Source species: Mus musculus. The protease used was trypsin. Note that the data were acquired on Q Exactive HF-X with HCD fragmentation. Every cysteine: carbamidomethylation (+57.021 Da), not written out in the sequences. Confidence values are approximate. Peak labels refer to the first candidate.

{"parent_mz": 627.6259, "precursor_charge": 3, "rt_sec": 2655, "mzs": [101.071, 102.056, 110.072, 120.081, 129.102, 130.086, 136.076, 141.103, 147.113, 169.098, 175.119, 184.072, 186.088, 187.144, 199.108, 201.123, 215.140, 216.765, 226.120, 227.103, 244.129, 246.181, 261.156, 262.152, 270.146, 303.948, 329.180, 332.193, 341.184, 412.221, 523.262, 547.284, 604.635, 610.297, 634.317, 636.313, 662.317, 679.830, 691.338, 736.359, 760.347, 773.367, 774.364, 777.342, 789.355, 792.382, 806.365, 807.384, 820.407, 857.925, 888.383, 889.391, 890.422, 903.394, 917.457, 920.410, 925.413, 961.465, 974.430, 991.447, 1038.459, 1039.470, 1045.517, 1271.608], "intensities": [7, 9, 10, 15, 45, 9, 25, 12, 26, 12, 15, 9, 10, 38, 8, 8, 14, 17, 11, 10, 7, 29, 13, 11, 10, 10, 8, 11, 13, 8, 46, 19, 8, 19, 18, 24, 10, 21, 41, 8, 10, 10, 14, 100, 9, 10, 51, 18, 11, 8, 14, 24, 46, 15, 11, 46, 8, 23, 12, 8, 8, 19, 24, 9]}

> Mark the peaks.
* 147.113 = y1 +K
* 261.156 = y2 +N
* 332.193 = y3 +A
* 547.284 = y5 +SQ
* 634.317 = y6 +S
* 691.338 = y7 +G
* 806.365 = y8 +N(+0.98)
* 920.410 = y9 +N
* 991.447 = y10 +A
* 662.317 = b5
* 777.342 = b6 +D
* 890.422 = b7 +I
* 961.465 = b8 +A
* 129.102 = y1-18
* 130.086 = y1-17
* 244.129 = y2-17
* 120.081 = b2-18^2+
* 186.088 = internal AN
* 101.071 = Imm-Q
* 102.056 = Imm-E

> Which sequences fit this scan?
KQEEFDIANN(+0.98)GSSQANK - 0.99

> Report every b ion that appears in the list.
b5, b6, b7 and b8.